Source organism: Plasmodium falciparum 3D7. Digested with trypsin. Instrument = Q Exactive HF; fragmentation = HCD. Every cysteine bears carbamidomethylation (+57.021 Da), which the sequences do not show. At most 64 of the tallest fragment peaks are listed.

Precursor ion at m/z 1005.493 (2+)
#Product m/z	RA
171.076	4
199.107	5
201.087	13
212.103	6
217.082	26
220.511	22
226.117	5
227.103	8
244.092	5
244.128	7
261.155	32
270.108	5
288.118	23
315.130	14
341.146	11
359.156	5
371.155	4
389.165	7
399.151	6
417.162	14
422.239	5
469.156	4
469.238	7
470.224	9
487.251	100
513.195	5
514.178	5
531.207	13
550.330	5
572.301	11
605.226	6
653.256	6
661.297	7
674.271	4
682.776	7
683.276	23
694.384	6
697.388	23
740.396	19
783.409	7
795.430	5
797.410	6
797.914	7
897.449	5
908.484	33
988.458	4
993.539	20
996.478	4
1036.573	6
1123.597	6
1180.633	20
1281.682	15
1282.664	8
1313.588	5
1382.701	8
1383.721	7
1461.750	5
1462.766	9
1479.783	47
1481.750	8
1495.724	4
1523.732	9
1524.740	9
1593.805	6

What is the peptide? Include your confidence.
TDAENPTTGSKPNPLPENK
ID confidence: high
Other possibilities: nothing close

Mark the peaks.
199.107 int PT, 201.087 int AE, 212.103 int NP, 217.082 b2, 227.103 int PE, 244.092 int EN, 244.128 y2-17, 261.155 y2, 270.108 b3-18, 288.118 b3, 315.130 int AEN, 341.146 int ENP, 389.165 a4, 399.151 b4-18, 417.162 b4, 422.239 int PNPL, 469.238 y4-18, 470.224 y4-17, 487.251 y4, 513.195 b5-18, 514.178 b5-17, 531.207 b5, 572.301 int PTTGSK, 697.388 y6, 740.396 y14^2, 797.410 y15^2, 797.914 y15^2 iso1, 897.449 y17^2, 908.484 y8, 996.478 p-18^2, 1036.573 y9, 1123.597 y10, 1180.633 y11, 1281.682 y12, 1313.588 b13, 1461.750 y14-18, 1462.766 y14-17, 1479.783 y14, 1523.732 b15, 1524.740 b15 iso1, 1593.805 y15

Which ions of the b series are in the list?
b2, b3, b4, b5, b13 and b15.

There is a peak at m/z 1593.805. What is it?
The peak at m/z 1593.805 is the ion y15, which here means the last 15 residues (NPTTGSKPNPLPENK), charge 1+.

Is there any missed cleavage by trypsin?
No missed sites.

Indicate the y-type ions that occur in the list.
y2, y4, y6, y8, y9, y10, y11, y12, y14, y15 and y17.